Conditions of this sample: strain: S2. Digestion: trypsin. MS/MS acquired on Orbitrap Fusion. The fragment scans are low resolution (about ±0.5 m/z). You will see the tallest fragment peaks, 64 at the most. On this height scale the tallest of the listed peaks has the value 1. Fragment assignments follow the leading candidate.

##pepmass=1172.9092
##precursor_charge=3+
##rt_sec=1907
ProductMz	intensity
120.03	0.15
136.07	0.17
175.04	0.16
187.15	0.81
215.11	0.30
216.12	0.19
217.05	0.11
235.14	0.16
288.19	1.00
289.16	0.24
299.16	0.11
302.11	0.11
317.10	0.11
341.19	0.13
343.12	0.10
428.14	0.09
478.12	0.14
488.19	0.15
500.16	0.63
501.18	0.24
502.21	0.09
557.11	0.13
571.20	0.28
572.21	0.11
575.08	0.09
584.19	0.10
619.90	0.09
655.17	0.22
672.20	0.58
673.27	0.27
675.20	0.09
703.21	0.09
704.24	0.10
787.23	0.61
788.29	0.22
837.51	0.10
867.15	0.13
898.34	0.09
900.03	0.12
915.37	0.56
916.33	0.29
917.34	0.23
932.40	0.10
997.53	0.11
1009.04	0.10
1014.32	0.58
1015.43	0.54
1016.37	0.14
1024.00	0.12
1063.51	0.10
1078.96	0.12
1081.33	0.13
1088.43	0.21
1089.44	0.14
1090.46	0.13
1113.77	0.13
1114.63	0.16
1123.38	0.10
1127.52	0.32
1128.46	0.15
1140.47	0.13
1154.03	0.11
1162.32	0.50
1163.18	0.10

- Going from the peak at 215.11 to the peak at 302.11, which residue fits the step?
  They sit 87.00 apart, and that matches serine (S) (residue mass 87.03).

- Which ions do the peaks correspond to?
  {"y1": 175.04, "y2": 288.19, "y4": 500.16, "y5": 571.20, "y6": 672.20, "y7": 787.23, "y8": 915.37, "y9": 1014.32, "y10": 1127.52, "y19++": 1113.77, "y20++": 1162.32, "b2": 215.11, "b3": 302.11, "b10": 1081.33, "b19++": 1088.43, "y8-NH3": 898.34, "b5-H2O": 488.19, "b7-H2O": 703.21, "b7-NH3": 704.24, "b9-H2O": 932.40, "b19-H2O++": 1078.96, "a2": 187.15, "a5": 478.12, "immonium F": 120.03, "immonium Y": 136.07, "y4 isotope": 501.18, "y5 isotope": 572.21, "y6 isotope": 673.27, "y7 isotope": 788.29, "y8 isotope": 916.33, "y10 isotope": 1128.46}

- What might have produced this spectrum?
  {"TLSGFSQTQMLPHTGYVYYSQIVQDTAPDLR": "99%"}

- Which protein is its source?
  U4/U6 small nuclear ribonucleoprotein Prp31 (Prp31, Q9VUM1, Drosophila melanogaster), residues 266 to 296.

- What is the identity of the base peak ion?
  What appears at m/z 288.19 is y2, namely the last 2 residues (LR), charge 1+.